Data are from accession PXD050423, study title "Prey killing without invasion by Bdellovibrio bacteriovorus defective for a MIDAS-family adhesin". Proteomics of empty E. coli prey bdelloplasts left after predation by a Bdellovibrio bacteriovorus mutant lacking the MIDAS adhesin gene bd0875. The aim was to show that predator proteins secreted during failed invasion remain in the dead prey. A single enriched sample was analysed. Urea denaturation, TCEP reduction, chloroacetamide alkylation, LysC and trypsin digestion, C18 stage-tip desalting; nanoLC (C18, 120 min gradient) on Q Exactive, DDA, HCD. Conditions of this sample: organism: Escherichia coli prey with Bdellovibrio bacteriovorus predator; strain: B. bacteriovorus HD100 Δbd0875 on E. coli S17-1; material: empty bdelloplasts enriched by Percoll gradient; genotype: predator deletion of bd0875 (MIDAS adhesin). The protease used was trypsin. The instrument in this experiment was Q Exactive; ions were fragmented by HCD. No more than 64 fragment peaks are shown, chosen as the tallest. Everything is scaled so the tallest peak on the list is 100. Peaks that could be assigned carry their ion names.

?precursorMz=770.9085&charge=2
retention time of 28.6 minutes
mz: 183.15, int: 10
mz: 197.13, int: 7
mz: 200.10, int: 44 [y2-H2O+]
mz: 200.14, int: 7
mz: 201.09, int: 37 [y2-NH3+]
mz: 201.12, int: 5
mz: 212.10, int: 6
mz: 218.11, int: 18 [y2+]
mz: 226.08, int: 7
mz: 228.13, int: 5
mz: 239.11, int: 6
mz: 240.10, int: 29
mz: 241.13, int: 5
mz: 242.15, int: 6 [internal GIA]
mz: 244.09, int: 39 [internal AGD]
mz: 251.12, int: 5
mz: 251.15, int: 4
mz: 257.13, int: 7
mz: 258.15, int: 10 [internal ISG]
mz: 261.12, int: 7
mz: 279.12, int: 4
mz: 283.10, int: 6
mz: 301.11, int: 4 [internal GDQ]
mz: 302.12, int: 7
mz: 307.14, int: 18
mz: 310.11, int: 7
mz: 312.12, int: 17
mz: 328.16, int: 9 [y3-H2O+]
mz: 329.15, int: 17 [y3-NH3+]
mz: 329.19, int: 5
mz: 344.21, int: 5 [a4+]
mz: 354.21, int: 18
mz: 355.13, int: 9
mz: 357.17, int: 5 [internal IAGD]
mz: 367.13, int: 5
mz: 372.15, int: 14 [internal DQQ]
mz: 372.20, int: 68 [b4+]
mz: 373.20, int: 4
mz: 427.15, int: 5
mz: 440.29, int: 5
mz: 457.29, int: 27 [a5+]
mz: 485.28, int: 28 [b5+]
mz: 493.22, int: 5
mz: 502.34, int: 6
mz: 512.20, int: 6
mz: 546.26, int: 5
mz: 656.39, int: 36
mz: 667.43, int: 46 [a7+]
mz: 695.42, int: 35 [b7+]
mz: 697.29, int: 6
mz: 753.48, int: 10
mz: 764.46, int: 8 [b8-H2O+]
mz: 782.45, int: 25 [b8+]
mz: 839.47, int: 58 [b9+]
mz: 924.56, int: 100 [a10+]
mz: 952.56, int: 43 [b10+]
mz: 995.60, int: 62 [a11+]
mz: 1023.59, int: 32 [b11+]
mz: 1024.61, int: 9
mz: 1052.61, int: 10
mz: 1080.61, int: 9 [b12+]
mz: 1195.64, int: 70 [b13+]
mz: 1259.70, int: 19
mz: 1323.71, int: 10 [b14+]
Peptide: GGTRIPISGIAGDQQA, 0.99
Mods: none; Chemical formula: C64H109N21O23; Monoisotopic mass: 1539.8005 Da; Error: +1.3 ppm; Explained intensity: 71%; Bonds covered: 10 of 15; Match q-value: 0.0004; Observed mass: 1539.802 Da; Specificity: one end was not made by the enzyme; Residues whose order the peaks leave open: G1-R4, P6-I7, Q15-A16